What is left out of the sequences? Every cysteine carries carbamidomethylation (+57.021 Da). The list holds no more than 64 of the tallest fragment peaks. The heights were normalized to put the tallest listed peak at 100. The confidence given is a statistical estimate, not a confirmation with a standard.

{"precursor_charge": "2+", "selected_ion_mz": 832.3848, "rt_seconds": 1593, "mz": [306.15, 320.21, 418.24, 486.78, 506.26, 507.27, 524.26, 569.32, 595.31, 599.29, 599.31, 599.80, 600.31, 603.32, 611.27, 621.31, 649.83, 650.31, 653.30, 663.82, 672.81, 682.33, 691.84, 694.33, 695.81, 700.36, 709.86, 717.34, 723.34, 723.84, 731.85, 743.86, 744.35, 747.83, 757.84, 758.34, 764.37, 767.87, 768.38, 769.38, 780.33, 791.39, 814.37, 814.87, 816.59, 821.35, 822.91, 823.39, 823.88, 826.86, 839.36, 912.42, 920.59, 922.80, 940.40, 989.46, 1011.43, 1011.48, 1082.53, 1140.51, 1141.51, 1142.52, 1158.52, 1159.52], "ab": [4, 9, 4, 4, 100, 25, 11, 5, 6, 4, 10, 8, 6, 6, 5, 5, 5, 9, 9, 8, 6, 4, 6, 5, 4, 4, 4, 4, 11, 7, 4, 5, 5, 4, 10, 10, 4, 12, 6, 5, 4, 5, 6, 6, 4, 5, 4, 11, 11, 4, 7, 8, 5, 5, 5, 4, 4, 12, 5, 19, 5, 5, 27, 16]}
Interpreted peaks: y3 +TSL at 320.21; y5 +GM(ox) at 524.26; y6 +E at 653.30; y11 at 1158.52; y14^2+ +YGR at 767.87; b4 at 506.26; b5 +P at 603.32; b6 +P at 700.36; b8 +PD at 912.42; b9 +V at 1011.48; b10 +E at 1140.51; b11^2+ +G at 599.31; b13^2+ +M(ox)T at 723.34; b6-H2O at 682.33; b7-NH3 at 780.33; precursor-H2O^2+ at 823.39; b4 isotope at 507.27; b10 isotope at 1141.51; y11 isotope at 1159.52
Ranked matches:
* (ac)-SYGRPPPDVEGM(ox)TSL - very high
Chemical formula: C71H110N18O26S
Precursor mass error: -0.5 ppm
Matched intensity: 55%
Bond coverage: 10 of 14
Protein match: Serine/arginine-rich splicing factor 2 (SRSF2, Q01130)
Position in protein: 2-16

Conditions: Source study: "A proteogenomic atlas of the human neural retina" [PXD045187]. The sample under study is from Homo sapiens. Sample conditions: material: neural retina; clinical group: healthy (no visual impairment). Protease for the digest: chymotrypsin. Recorded on timsTOF Pro 2. Fragment m/z values are accurate only to about 0.5.